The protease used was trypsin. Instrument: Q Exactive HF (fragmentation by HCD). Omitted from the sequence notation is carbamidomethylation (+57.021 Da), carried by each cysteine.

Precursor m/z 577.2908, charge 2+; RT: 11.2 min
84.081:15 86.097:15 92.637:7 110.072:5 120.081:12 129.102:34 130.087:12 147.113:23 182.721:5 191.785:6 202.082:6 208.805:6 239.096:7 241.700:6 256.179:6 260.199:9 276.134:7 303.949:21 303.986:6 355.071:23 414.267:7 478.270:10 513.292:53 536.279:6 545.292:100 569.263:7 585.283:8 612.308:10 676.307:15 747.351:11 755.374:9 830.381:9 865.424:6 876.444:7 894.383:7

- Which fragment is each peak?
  [(84.081, "immonium K-NH3"), (86.097, "immonium L/I"), (129.102, "y1-H2O"), (130.087, "y1-NH3"), (147.113, "y1"), (256.179, "b2"), (260.199, "y2"), (478.270, "y4"), (545.292, "precursor-CH4SO^2"), (612.308, "b6-CH4SO"), (676.307, "b6"), (747.351, "b7"), (830.381, "b8-CH4SO"), (894.383, "b8")]

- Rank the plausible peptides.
  VRM(+15.99)SADAM(+15.99)LK
P(correct): 0.99

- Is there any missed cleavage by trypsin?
  Missed cleavage count: 1; located after R2.

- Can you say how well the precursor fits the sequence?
  Calculation gives m/z 577.2888, hence an error of +3.4 ppm.

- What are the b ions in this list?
  b2, b6, b7 and b8.